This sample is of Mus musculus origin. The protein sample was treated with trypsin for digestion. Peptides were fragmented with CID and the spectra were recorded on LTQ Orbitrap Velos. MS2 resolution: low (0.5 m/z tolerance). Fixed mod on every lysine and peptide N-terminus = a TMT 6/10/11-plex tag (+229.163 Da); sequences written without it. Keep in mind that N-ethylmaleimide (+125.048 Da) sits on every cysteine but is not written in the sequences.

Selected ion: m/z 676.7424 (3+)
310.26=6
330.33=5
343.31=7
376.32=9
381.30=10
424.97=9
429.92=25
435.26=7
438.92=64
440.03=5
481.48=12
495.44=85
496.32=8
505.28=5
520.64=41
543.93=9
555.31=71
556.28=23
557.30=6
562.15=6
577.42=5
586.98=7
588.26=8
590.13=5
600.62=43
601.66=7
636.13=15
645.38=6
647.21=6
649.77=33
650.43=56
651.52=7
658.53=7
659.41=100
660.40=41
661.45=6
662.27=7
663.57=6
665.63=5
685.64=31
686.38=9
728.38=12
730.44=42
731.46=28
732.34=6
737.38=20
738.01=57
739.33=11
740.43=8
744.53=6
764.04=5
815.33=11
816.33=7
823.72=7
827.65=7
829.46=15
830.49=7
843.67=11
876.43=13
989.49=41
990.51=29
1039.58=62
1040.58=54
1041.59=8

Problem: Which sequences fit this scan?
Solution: IPDPSHLPLVAPWK
Probability correct: 99%

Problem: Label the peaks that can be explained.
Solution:
y3(2+) 330.33
b1 343.31
y1 376.32
b6(2+) 438.92
b7(2+) 495.44
y7(2+) 520.64
b8(2+) 543.93
b3 555.31
b3 isotope 556.28
b9(2+) 600.62
y9(2+) 645.38
b10(2+) 649.77
y3 659.41
y3 isotope 660.40
b11(2+) 685.64
y11-H2O(2+) 728.38
y4 730.44
y11(2+) 737.38
b5 739.33
y5 829.46
y5 isotope 830.49
y13(2+) 843.67
b6 876.43
b7 989.49
b7 isotope 990.51
y7 1039.58

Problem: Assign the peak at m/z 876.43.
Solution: It is b6 at m/z 876.43: the first 6 residues (IPDPSH), charge 1+.

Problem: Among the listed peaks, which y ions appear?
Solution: y1, y3, y4, y5, y7, y9, y11 and y13.

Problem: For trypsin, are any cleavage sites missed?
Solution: No site was missed.